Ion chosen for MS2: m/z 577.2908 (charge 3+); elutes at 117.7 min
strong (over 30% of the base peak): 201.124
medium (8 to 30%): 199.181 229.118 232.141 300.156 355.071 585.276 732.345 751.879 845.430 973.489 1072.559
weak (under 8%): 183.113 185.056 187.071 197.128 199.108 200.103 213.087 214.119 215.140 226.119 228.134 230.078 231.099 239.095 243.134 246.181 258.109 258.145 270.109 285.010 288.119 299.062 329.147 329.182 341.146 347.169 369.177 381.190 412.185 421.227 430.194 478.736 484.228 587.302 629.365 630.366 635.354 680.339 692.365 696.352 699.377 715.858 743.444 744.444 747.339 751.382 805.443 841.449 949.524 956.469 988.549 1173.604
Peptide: DIAAGETVQLFTHDGR, 0.99
PTMs: none | Chemical formula: C74H116N22O26 | Theoretical neutral mass: 1728.8431 Da | Backbone bonds with an ion: 12 of 15 | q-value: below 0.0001 | Source protein: Uncharacterized protein (CT1213, Q8KD42) | Protein positions: 32-47 | Species: Chlorobaculum tepidum | Residues whose order the peaks leave open: D1-I2, G5-E6, G15-R16
Peaks accounted for:
int GE: 187.071
int AAG: 200.103
a2: 201.124
int ET-18: 213.087
int VQ: 228.134
b2: 229.118
int ET: 231.099
y2: 232.141
int AGE: 258.109
int GET-18: 270.109
int GET: 288.119
b3: 300.156
int AAGE: 329.147
int TVQ: 329.182
y3: 347.169
y8-17(2+): 478.736
y4: 484.228
y5: 585.276
y10(2+): 587.302
y12(2+): 680.339
y13(2+): 715.858
y6: 732.345
y14(2+): 751.382
y14(2+)+i: 751.879
y7: 845.430
y8-17: 956.469
y8: 973.489
y9: 1072.559
y10: 1173.604

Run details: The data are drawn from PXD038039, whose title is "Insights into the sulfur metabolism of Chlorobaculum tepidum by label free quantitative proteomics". The specimen is from Chlorobaculum tepidum TLS. Proteolysis: trypsin. The method of fragmentation was HCD.